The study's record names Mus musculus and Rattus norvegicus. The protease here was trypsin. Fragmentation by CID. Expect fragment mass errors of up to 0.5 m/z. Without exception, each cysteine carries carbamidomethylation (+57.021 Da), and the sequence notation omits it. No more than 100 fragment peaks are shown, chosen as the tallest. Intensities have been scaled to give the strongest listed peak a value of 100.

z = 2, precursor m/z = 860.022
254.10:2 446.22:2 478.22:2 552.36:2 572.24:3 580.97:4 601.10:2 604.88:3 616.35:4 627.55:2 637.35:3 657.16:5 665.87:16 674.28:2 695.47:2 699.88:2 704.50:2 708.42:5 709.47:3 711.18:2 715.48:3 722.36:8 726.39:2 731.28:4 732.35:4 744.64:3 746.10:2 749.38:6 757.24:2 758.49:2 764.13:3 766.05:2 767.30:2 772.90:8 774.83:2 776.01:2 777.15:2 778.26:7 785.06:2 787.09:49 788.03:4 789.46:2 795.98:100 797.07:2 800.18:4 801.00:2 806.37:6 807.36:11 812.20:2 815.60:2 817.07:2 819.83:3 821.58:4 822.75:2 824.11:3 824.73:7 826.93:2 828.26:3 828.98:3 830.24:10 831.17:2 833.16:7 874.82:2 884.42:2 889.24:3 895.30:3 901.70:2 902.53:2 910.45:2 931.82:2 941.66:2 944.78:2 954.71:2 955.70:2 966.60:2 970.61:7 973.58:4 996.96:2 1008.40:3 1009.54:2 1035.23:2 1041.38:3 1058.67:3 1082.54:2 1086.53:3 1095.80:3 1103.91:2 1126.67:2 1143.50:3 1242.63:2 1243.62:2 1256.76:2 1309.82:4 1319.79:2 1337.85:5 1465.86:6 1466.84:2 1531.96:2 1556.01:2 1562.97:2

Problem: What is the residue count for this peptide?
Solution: The peptide is 16 residues long.

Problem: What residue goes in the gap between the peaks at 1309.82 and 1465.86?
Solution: That is a gap of 156.04, so it matches arginine (R) (residue mass 156.10).

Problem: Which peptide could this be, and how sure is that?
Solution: RPRPIEGLALGLGLEK
Reliability: 99%

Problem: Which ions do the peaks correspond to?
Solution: 446.22 = y4 | 616.35 = y6 +GL | 970.61 = y10 | 1309.82 = y13 +PIE | 1465.86 = y14 +R | 254.10 = b2 +RP | 749.38 = b6 | 806.37 = b7 +G | 665.87 = b13(2+) | 722.36 = b14(2+) +L | 787.09 = b15(2+) +E | 772.90 = y15-18(2+) | 789.46 = b7-17 | 973.58 = b9-17 | 1256.76 = b12-17 | 1466.84 = y14 iso1